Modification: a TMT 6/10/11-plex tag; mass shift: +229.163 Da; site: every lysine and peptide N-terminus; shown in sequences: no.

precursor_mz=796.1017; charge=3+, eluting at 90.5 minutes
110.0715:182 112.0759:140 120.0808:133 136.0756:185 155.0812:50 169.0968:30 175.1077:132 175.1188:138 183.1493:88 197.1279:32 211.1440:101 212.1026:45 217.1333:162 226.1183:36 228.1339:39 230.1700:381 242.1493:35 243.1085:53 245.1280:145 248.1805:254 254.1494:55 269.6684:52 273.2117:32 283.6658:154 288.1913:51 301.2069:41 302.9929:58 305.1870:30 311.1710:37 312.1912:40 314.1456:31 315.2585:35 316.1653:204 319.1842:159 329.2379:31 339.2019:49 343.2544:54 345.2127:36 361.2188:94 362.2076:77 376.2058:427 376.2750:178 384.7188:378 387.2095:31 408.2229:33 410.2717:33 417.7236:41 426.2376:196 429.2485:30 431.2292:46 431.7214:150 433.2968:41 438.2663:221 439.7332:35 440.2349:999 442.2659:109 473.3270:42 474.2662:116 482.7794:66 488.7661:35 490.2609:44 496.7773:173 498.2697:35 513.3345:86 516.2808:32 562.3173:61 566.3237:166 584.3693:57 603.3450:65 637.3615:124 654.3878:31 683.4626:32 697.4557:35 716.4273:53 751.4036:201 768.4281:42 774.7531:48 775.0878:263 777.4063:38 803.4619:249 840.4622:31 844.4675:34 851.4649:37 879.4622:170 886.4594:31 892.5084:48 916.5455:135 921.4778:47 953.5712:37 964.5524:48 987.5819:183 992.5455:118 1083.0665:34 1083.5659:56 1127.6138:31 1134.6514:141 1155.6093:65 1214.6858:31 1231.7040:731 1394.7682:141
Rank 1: AHQANQLYPFAISLIESVR - very high
Modified residues: only the fixed ones
Molecular formula: C106[13C]4H173N28[15N]O30
Mass error: -7.3 ppm
Intensity explained: 64%
Bond coverage: 17 of 18
Neutral mass: 2385.283 Da
Assigned peaks: 175.1188 -> y1 | 361.2188 -> y3 | 490.2609 -> y4 | 603.3450 -> y5 | 716.4273 -> y6 | 803.4619 -> y7 | 916.5455 -> y8 | 987.5819 -> y9 | 1134.6514 -> y10 | 1231.7040 -> y11 | 1394.7682 -> y12 | 301.2069 -> b1 | 438.2663 -> b2 | 566.3237 -> b3 | 283.6658 -> b3++ | 637.3615 -> b4 | 319.1842 -> b4++ | 751.4036 -> b5 | 376.2058 -> b5++ | 879.4622 -> b6 | 440.2349 -> b6++ | 992.5455 -> b7 | 496.7773 -> b7++ | 1155.6093 -> b8 | 1214.6858 -> y11-NH3 | 431.2292 -> b6-H2O++ | 431.7214 -> b6-NH3++ | 273.2117 -> a1 | 410.2717 -> a2 | 851.4649 -> a6 | 964.5524 -> a7 | 1127.6138 -> a8 | 217.1333 -> int PF-CO | 242.1493 -> int QL | 243.1085 -> int NQ | 245.1280 -> int PF | 314.1456 -> int QAN | 316.1653 -> int PFA | 429.2485 -> int PFAI | 516.2808 -> int PFAIS | 110.0715 -> Imm-H | 120.0808 -> Imm-F | 136.0756 -> Imm-Y | 230.1700 -> tag ion

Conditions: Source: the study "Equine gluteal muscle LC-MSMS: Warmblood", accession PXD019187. Derived from Equus caballus. Conditions of this sample: strain: Warmblood; material: gluteus medius muscle; mixed groups: myofibrillar myopathy and control horses in one TMT10 set; extract: RIPA buffer protein extract, tryptic peptides. Protein digestion was performed with trypsin. The mass spectrometer used for acquisition was Q Exactive HF.